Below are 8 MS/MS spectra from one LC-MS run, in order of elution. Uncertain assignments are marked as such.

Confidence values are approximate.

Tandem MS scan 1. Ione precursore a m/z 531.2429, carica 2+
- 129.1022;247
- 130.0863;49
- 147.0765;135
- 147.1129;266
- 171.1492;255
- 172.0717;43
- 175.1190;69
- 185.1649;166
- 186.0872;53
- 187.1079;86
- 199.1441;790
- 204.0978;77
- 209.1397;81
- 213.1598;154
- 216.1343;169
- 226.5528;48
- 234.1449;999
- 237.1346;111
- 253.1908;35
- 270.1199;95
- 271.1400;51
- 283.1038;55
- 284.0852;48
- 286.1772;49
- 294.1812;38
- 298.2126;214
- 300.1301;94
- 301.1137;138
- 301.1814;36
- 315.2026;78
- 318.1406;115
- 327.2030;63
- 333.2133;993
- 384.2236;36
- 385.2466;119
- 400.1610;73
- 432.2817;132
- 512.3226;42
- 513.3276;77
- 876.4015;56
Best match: no confident match

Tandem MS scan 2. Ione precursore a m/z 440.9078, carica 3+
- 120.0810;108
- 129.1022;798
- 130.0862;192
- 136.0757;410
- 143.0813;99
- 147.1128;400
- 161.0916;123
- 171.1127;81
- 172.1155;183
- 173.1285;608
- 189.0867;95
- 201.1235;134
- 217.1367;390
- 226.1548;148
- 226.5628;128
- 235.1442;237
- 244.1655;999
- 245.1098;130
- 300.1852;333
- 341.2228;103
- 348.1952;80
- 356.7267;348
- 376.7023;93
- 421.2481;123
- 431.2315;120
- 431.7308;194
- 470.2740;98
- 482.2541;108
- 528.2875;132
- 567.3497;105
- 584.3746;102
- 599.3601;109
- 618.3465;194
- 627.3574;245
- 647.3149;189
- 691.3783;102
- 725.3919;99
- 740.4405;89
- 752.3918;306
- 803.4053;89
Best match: MIITHNDVHIK
Certainty: 0.85
Explained peaks: y1-H2O (129.10) | y1 (147.11) | a2 (217.14) | y7²⁺ (431.73) | y1-NH3 (130.09) | y8²⁺ (482.25) | y6 (725.39)

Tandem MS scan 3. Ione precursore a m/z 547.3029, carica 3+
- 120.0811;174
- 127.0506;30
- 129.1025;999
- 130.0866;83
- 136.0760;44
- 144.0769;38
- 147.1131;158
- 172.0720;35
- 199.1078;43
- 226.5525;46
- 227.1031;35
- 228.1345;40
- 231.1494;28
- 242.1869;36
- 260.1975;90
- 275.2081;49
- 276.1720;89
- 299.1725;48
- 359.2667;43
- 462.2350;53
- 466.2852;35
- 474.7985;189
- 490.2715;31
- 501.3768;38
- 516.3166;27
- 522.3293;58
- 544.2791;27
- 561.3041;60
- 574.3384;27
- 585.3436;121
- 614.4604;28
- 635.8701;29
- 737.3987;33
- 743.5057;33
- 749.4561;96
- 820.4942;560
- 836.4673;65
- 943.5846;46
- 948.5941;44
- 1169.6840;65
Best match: NGPTTPEAEEILIKK
Certainty: 0.99
Explained peaks: y1-H2O (129.10) | y1 (147.11) | y10²⁺ (585.34) | y1-NH3 (130.09) | y10 (1169.68) | y2 (275.21) | y8 (943.58) | a2 (144.08) | y4 (501.38) | b2 (172.07) | y6 (743.51) | y11²⁺ (635.87) | y5 (614.46)

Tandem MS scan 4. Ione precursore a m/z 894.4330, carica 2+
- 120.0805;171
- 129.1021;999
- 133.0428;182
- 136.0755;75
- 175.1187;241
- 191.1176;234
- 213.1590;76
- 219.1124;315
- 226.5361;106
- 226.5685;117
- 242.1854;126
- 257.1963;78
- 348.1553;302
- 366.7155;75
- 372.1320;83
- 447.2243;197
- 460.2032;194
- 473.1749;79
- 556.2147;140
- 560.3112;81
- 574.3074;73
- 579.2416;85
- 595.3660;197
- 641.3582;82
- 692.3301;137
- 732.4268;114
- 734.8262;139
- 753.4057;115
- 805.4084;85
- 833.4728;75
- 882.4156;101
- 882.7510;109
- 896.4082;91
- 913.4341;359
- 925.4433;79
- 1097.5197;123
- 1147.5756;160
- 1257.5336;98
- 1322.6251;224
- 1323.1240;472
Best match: KPGAVNWC[Carbamidomethyl]PSC[Carbamidomethyl]QTVLA
Certainty: 0.85
Explained peaks: b8 (913.43) | C(cam) immonium (133.04) | b13-H2O²⁺ (734.83) | b10 (1097.52) | b7 (753.41) | b11 (1257.53) | b8-NH3 (896.41)

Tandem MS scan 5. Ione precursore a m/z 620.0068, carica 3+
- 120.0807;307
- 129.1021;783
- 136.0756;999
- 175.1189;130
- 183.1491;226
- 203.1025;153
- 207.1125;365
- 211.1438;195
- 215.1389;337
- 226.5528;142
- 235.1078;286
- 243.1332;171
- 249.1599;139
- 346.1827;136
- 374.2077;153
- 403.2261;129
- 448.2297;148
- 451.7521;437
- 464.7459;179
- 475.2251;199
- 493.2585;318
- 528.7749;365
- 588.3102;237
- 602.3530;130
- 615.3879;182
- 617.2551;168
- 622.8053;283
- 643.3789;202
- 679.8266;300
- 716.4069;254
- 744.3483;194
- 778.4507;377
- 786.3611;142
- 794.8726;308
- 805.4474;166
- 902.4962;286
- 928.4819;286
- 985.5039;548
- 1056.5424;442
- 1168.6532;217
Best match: LEGPGHVPLNEIELNVK
Certainty: 0.60
Explained peaks: y1-H2O (129.10) | a2 (215.14) | y10 (1168.65) | b2 (243.13) | y5 (602.35)

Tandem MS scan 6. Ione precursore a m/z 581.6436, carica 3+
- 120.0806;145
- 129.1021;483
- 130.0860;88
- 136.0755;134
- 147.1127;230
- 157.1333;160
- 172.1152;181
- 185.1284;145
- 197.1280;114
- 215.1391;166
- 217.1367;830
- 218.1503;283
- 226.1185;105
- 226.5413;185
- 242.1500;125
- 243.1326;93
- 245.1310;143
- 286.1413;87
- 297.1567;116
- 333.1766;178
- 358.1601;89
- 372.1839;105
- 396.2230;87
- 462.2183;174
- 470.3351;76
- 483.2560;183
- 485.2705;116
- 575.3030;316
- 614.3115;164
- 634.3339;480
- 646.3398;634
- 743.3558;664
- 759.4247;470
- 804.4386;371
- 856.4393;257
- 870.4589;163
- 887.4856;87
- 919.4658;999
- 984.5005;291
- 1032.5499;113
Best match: KQDIEELQIALEDAK
Certainty: 0.99
Explained peaks: b6 (743.36) | y6 (646.34) | y1-H2O (129.10) | y7 (759.42) | y5 (575.30) | b8 (984.50) | y2 (218.15) | b7 (856.44) | y1 (147.11) | y3 (333.18) | y4 (462.22) | internal IE-CO (215.14) | b5 (614.31) | y8-NH3 (870.46) | internal IA-CO (157.13) | internal IA (185.13) | b2-H2O²⁺ (120.08) | internal LQ (242.15) | b4 (485.27) | b3 (372.18) | internal IE (243.13) | internal DIE (358.16) | y1-NH3 (130.09) | y8 (887.49)

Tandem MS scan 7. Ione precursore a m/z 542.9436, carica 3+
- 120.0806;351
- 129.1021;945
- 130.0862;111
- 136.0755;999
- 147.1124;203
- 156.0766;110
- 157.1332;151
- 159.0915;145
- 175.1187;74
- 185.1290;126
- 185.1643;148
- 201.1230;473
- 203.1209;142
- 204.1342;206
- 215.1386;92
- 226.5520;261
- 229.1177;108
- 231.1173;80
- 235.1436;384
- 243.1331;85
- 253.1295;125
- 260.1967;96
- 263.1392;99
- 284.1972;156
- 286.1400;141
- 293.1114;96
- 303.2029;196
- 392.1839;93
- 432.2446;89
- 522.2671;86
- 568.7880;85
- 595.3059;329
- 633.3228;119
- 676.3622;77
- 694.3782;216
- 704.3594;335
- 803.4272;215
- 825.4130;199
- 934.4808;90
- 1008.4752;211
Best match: YVDIKAEFEAAGWK
Certainty: 0.85
Explained peaks: Y immonium (136.08) | y1-H2O (129.10) | a2 (235.14) | F immonium (120.08) | y9 (1008.48) | y1 (147.11) | W immonium (159.09) | y1-NH3 (130.09) | b2 (263.14) | y10²⁺ (568.79)

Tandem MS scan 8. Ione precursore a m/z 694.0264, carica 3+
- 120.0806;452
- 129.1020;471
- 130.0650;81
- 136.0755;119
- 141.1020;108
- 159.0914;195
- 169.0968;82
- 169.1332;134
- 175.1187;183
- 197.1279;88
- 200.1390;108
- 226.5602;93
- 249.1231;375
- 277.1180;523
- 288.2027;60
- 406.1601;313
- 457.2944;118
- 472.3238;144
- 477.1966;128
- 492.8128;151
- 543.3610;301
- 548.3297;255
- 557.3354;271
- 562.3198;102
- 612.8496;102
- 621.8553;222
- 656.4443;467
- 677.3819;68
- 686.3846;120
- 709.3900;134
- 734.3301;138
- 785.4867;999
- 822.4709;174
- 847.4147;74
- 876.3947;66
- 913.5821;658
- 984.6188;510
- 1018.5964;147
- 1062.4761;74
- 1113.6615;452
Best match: PAPWHADTWPVLFGISSAK
Certainty: 0.90
Explained peaks: y1-H2O (129.10) | F immonium (120.08) | W immonium (159.09) | y8 (822.47) | y10 (1018.60) | y7 (709.39) | y2-H2O (200.14) | a2 (141.10) | y6 (562.32) | b2 (169.10) | b9 (1062.48) | b8 (876.39)

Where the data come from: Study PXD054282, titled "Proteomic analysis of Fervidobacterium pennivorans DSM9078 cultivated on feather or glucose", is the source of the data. Organism(s): Fervidobacterium pennivorans DSM 9078. Digest: trypsin. Measured on Orbitrap Exploris 480.